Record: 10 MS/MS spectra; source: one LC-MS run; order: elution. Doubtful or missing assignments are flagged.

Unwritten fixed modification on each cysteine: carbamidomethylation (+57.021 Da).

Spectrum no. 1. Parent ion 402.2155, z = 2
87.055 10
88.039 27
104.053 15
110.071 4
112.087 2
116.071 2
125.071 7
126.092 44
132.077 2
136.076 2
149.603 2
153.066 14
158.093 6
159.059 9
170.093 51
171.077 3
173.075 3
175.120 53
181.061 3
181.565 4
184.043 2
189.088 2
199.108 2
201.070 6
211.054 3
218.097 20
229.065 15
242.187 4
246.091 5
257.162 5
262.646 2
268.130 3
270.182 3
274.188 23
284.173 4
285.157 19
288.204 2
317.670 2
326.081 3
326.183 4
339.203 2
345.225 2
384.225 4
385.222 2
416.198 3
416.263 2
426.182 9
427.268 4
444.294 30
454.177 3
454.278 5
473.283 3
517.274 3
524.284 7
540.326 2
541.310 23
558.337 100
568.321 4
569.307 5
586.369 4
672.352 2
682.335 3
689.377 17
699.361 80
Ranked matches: unknown

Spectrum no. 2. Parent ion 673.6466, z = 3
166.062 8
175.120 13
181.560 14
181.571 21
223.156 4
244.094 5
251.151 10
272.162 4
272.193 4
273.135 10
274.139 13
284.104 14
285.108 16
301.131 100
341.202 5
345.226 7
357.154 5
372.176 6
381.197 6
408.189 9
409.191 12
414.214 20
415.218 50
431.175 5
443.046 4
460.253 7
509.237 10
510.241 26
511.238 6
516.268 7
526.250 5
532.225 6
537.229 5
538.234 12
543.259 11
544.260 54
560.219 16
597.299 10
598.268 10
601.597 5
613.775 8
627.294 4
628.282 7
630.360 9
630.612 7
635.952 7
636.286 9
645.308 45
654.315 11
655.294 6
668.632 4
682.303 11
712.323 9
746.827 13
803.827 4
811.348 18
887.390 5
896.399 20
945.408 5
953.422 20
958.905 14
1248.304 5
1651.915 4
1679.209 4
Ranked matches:
  INK[Acetyl]EEHRDQDDTYGTR (firm)
Ion assignments:
- 175.120: y1+
- 597.299: y5+
- 712.323: y6+
- 613.775: y10++
- 682.303: y11++
- 746.827: y12++
- 811.348: y13++
- 896.399: y14++
- 953.422: y15++
- 635.952: y15+++
- 887.390: y14-H2O++
- 538.234: internal EHRD
- 636.286: y15+++ M+1

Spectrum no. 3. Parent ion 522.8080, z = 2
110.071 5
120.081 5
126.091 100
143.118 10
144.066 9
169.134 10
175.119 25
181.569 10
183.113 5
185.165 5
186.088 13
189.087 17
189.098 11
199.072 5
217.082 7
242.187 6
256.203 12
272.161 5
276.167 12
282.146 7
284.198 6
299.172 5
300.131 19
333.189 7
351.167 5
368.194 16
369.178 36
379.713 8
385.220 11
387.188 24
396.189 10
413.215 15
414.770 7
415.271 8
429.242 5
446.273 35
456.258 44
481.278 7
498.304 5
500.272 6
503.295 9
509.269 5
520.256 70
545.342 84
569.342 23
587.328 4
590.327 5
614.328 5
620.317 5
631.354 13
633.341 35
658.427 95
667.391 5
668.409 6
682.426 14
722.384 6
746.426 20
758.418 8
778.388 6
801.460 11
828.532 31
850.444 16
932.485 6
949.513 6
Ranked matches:
  SEK[Acetyl]LEKLR (tentative)
Ion assignments:
- 175.119: y1+
- 545.342: y4+
- 658.427: y5+
- 828.532: y6+
- 414.770: y6++
- 217.082: b2+
- 387.188: b3+
- 500.272: b4+
- 199.072: b2-H2O+
- 369.178: b3-H2O+
- 189.087: a2+
- 126.091: K(ac)-NH3 immonium
- 143.118: K(ac) immonium

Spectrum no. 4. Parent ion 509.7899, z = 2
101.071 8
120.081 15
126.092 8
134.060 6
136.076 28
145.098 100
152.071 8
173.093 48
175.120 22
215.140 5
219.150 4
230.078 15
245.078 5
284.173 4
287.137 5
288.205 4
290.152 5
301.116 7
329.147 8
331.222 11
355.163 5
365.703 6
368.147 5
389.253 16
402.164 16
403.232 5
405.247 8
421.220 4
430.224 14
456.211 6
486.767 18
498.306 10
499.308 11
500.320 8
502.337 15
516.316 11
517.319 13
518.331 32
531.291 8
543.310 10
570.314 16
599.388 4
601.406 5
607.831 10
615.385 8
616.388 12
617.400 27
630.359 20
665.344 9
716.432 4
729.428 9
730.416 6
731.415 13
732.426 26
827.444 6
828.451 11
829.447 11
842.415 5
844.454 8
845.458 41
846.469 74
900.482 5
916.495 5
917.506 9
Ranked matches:
  AAFVVDK[Acetyl]AR (fair)
Ion assignments:
- 175.120: y1+
- 531.291: y4+
- 630.359: y5+
- 729.428: y6+
- 290.152: b3+
- 844.454: b8+
- 120.081: F immonium
- 126.092: K(ac)-NH3 immonium

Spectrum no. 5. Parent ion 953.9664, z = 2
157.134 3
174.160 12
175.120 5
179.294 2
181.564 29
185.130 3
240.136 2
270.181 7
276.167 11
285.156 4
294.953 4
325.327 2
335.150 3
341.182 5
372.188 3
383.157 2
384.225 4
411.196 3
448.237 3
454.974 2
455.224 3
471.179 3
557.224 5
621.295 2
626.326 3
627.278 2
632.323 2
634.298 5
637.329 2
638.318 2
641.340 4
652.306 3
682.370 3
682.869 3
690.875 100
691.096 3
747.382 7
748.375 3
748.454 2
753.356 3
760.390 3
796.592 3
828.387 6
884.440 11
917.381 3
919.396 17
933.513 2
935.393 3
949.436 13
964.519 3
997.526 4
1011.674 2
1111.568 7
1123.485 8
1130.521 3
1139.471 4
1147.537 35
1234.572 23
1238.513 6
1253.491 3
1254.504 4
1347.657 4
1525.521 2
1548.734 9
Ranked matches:
  TSK[Acetyl]GGSLSPTPEAFNDTR (good)
Ion assignments:
- 175.120: y1+
- 276.167: y2+
- 652.306: y5+
- 949.436: y8+
- 1147.537: y10+
- 1234.572: y11+
- 1347.657: y12+
- 1548.734: y15+
- 760.390: b8+
- 634.298: y5-H2O+
- 1130.521: y10-NH3+
- 341.182: b3-H2O+
- 455.224: b5-H2O+
- 285.156: internal K[Acetyl]GG
- 372.188: internal SK[Acetyl]GG

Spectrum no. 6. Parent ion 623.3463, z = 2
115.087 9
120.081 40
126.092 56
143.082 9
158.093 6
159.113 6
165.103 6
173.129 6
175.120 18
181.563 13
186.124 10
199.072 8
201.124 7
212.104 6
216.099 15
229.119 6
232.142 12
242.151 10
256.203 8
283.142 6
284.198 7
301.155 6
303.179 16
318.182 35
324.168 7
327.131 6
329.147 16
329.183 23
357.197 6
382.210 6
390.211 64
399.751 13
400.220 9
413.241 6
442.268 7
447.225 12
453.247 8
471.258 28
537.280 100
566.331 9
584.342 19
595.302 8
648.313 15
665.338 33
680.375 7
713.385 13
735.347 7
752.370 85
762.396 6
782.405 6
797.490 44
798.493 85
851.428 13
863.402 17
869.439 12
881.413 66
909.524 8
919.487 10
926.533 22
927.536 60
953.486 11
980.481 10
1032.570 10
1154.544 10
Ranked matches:
  NVLSASLDGTIR (tentative)
Ion assignments:
- 175.120: y1+
- 919.487: y9+
- 1032.570: y10+
- 566.331: y11++
- 158.093: y1-NH3+
- 329.183: y6-NH3++
- 782.405: b8-H2O+
- 186.124: a2+

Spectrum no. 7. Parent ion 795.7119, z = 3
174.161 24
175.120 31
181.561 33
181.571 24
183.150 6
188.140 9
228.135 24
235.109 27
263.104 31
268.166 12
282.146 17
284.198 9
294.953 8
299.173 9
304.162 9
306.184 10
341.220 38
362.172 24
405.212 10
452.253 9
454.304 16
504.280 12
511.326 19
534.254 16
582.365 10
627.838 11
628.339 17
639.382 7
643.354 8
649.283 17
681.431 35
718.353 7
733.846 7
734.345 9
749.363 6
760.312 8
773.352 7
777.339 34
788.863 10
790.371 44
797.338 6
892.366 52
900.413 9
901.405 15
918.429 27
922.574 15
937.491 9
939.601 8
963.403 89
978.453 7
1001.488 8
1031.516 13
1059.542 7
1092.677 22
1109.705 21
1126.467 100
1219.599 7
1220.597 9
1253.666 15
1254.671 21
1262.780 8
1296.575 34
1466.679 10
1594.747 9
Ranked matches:
  DFVINTNSSSTSTLQGNDSLER (good)
Ion assignments:
- 175.120: y1+
- 304.162: y2+
- 504.280: y4+
- 790.371: y7+
- 918.429: y8+
- 1031.516: y9+
- 1219.599: y11+
- 263.104: b2+
- 362.172: b3+
- 978.453: b9+
- 773.352: y7-NH3+
- 900.413: y8-H2O+
- 901.405: y8-NH3+
- 235.109: a2+
- 299.173: internal LQG
- 1220.597: y11+ M+1

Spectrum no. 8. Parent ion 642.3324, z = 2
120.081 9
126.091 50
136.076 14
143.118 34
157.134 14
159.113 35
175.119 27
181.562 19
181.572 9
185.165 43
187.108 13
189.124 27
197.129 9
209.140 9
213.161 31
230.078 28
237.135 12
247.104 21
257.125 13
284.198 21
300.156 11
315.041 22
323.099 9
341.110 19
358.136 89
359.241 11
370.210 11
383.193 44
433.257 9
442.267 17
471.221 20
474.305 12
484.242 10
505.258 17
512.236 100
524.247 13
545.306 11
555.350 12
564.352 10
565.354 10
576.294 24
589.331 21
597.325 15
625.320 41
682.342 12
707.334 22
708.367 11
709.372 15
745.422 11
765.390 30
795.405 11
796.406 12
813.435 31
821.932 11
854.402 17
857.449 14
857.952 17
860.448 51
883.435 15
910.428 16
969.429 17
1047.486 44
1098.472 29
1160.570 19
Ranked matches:
  DNQIPDK[Acetyl]EIGI (tentative)
Ion assignments:
- 189.124: y2+
- 813.435: y7+
- 230.078: b2+
- 358.136: b3+
- 471.221: b4+
- 796.406: y7-NH3+
- 341.110: b3-NH3+
- 126.091: K(ac)-NH3 immonium
- 143.118: K(ac) immonium
Further peaks fit a co-eluting peptide: VLAIGQALIHENYTVER (3+), giving y1+ 175.119, b2+ 213.161, b3+ 284.198, y7+ 910.428, y8+ 1047.486, y9+ 1160.570

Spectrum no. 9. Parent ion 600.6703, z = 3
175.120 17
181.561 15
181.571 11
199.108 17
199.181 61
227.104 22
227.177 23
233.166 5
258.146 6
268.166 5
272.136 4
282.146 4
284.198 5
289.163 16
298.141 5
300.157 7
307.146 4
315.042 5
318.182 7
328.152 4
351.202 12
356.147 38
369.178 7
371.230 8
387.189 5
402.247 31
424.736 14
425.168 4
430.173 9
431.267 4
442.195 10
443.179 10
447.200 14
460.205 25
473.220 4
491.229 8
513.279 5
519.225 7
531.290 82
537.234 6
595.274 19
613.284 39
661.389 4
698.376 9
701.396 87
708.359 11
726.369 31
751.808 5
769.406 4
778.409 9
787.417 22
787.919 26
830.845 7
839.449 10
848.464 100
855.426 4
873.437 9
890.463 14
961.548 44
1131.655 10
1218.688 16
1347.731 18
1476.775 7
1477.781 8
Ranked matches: unknown

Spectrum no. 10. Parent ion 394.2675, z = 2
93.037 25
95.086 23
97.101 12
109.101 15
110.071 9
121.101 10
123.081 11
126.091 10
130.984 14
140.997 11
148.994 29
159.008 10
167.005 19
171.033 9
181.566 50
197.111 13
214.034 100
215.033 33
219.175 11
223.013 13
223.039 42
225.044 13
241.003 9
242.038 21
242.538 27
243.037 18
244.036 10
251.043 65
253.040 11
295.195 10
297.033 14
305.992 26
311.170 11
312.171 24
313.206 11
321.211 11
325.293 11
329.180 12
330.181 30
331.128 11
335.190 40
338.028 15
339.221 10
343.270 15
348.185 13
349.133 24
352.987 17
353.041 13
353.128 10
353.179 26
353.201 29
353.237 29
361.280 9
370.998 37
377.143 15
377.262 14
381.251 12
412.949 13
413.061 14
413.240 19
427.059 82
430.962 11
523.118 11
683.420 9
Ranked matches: no peptide assigned

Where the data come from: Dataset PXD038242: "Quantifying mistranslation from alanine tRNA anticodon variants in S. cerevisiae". The biological material was derived from Saccharomyces cerevisiae. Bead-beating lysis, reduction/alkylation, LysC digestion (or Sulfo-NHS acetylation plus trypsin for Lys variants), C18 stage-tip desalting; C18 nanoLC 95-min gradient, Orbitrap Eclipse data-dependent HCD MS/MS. Protease for the digest: trypsin. These are HCD spectra acquired on Orbitrap Eclipse.